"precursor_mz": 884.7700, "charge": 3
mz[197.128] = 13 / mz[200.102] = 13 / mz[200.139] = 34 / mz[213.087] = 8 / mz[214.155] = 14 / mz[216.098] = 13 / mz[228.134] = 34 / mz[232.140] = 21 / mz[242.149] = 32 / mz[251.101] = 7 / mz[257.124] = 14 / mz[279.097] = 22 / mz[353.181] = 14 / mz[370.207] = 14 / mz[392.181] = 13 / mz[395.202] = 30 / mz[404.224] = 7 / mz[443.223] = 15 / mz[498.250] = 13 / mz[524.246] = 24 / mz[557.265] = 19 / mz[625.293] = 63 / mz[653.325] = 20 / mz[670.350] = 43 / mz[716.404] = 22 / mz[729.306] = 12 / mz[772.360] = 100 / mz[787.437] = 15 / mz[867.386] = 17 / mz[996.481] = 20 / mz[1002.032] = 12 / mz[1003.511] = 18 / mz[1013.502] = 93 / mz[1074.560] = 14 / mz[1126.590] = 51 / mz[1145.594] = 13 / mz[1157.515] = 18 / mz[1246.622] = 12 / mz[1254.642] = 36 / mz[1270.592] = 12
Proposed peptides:
1. NLSQNIQEDDLQQLQLFTEYGR [almost certain, 99%]
Precursor error: +2.1 ppm
Protein match: Atlastin-3 (ATL3, Q6DD88)
Position in protein: 173-194
Species: Homo sapiens
Measured neutral mass: 2651.288 Da
Stretches of unproven order: N1-L2, S3-Q4, Q7-D10, Q15-L16, G21-R22
Ions assigned:
y6	772.36
y8	1013.50
y5	625.29
y9	1126.59
b6	670.35
y10	1254.64
a2	200.14
b2	228.13
internal IQ	242.15
y3	395.20
y4	524.25
y2	232.14
y8-NH3	996.48
b6-NH3	653.33
b5	557.27
b10	1157.52
b4	443.22
internal IQ-CO	214.16
internal QQ	257.12
internal LQQ	370.21
y8-H2O++	498.25
internal SQ	216.10
b11	1270.59

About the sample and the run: The specimen is from Homo sapiens. Sample details: material: cultured cells; medium: RPMI 1640 with 10% fetal calf serum. Fragmentation = HCD.